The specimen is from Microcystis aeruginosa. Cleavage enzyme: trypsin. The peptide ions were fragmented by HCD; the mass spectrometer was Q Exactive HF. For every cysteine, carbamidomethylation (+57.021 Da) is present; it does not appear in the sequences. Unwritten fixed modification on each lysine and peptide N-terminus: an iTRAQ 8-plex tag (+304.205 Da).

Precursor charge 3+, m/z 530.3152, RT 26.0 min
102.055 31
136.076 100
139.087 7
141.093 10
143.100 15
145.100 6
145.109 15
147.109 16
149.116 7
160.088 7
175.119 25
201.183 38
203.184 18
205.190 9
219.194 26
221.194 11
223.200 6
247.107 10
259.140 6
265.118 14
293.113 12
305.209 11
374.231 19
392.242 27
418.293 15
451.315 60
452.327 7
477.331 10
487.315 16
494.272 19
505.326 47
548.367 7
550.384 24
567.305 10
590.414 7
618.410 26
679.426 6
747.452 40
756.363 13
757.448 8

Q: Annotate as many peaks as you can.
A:
451.315 y1 +K
550.384 y2 +V
679.426 y3 +E
392.242 b1 +S
505.326 b2 +L
618.410 b3 +I
747.452 b4 +E
487.315 b2-H2O
477.331 a2
590.414 a3
265.118 EY-CO internal
293.113 EY internal
102.055 imm. E
136.076 imm. Y
305.209 tag ion

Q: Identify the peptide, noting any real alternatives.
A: SLIEYEVK
Confidence in the match: very strong